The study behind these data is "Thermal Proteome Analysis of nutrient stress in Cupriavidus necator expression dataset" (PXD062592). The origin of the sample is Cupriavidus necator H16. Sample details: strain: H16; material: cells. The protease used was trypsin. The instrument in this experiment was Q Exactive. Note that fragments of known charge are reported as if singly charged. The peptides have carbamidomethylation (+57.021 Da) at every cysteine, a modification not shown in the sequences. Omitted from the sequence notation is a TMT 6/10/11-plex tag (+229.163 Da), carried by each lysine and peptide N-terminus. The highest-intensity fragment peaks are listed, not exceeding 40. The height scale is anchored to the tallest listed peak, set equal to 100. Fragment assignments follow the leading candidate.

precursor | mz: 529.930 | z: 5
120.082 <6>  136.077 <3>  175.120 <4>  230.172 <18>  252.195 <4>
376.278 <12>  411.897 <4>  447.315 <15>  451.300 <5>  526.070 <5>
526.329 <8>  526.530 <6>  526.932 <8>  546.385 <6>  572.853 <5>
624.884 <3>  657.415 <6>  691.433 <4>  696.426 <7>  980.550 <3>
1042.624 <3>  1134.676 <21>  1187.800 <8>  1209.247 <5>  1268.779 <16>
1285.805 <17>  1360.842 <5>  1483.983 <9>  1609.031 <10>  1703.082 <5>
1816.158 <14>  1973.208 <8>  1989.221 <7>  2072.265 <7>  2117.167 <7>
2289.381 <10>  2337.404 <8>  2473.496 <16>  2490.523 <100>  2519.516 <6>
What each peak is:
m/z 376.278: y1 +K
m/z 447.315: y2 +A
m/z 546.385: y3 +V
m/z 1134.676: y8
m/z 1360.842: y10 +LL
m/z 451.300: b4 2+
m/z 1285.805: b7 +IRD
m/z 1609.031: b10 +LLP
m/z 657.415: y4-NH3
m/z 1268.779: b7-NH3
m/z 691.433: b8-NH3 2+
m/z 526.329: parent-H2O 5+
m/z 526.530: parent-NH3 5+
m/z 230.172: tag ion
Top candidate: KISNIRDLLPVLEQVAK + a sodium ion in place of a proton (+21.982 Da) (site open)
Conf.: 40%